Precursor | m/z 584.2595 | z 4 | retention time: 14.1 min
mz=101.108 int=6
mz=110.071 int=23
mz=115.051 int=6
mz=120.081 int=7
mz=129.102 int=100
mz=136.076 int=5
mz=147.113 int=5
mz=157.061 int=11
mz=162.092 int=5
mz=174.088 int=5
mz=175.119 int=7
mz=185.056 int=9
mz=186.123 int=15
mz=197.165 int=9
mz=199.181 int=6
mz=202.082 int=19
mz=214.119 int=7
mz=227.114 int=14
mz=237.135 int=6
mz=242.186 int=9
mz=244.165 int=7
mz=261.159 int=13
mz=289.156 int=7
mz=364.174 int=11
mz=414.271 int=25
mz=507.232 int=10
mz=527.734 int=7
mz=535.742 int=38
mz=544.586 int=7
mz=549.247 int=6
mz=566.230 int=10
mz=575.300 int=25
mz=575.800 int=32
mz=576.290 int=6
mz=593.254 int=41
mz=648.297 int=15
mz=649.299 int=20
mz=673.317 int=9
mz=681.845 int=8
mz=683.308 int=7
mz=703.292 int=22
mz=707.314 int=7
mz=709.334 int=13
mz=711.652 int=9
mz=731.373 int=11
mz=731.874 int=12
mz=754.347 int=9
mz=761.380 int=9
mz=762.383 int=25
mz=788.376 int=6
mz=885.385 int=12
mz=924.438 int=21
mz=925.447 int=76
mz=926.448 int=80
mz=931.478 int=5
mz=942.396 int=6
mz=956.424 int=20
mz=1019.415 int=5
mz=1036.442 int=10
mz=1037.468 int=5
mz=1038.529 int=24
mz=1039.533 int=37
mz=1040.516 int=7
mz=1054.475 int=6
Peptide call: SNDGGKTFDNIDGPNVHSDHHA [0.90]
Error: +1.4 ppm; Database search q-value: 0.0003; Source protein: Glycosyl hydrolase BNR repeat-containing protein (Celly_1400, F0RHW3); Location: 427-448; Organism: Cellulophaga lytica; Cleavage: one end was not made by the enzyme; Residues the ladder does not order: S1-N2, G4-N10, P14-V16, S18-D19, H21-A22
Peak identities: 227.11 y2, 364.17 y3, 566.23 y5, 703.29 y6, 507.23 y9^2+, 535.74 y10^2+, 593.25 y11^2+, 673.32 y19^3+, 711.65 y20^3+, 202.08 b2, 1036.44 b10, 1054.48 b20^2+, 185.06 b2-NH3, 1019.42 b10-NH3, 174.09 a2, 101.11 immonium K, 110.07 immonium H, 120.08 immonium F

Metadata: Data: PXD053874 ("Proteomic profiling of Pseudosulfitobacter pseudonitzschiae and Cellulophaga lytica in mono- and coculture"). The study's record names Cellulophaga lytica and Pseudosulfitobacter pseudonitzschiae. Experimental condition: material: cells from agar colonies; medium: RMAR agar (1.2% agar). Protease: trypsin. The mass spectrometer used was Orbitrap Exploris 480, with HCD as the fragmentation method.